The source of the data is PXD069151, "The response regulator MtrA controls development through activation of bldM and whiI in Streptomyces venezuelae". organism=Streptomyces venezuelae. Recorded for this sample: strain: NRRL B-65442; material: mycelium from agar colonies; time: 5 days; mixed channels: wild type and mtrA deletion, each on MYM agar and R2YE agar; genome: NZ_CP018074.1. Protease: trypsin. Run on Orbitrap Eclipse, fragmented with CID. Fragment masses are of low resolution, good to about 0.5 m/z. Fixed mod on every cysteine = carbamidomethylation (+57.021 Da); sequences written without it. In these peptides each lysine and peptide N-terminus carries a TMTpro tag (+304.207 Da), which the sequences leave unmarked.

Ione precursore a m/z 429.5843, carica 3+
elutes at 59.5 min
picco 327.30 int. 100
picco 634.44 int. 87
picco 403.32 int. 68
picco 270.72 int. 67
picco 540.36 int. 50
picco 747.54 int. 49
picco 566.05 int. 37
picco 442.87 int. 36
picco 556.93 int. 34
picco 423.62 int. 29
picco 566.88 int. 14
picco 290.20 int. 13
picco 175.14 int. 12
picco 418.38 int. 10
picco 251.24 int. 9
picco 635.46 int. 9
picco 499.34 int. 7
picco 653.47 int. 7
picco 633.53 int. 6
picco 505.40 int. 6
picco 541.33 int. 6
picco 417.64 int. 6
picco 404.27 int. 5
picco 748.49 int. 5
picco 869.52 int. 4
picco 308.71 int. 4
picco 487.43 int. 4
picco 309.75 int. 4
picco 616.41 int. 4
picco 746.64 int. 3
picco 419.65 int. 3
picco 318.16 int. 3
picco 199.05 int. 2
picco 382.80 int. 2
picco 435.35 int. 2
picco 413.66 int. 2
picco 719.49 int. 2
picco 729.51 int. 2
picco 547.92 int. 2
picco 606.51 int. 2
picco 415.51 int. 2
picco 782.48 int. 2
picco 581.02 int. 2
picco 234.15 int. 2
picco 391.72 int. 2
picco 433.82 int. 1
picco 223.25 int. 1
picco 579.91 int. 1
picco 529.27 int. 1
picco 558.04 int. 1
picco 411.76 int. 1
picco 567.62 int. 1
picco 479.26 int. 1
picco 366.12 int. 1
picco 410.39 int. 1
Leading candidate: LSELHLDR, probability 99%
Formula: C50[13C]7H96N14[15N]2O17
Error: -0.3 ppm
Explained intensity: 83%
Bonds covered: 7 of 7
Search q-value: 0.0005
Measured neutral mass: 1285.731 Da
Order not fixed by the main ion series: none
Annotated peaks: 175.14 (y1), 270.72 (y4++), 290.20 (y2), 327.30 (y5++), 403.32 (y3), 404.27 (y3 isotope), 418.38 (b1), 423.62 (precursor-H2O+++), 442.87 (b5++), 487.43 (b2-H2O), 499.34 (b6++), 505.40 (b2), 540.36 (y4), 541.33 (y4 isotope), 556.93 (b7++), 616.41 (b3-H2O), 634.44 (b3), 635.46 (b3 isotope), 653.47 (y5), 747.54 (b4), 748.49 (b4 isotope), 782.48 (y6), 869.52 (y7)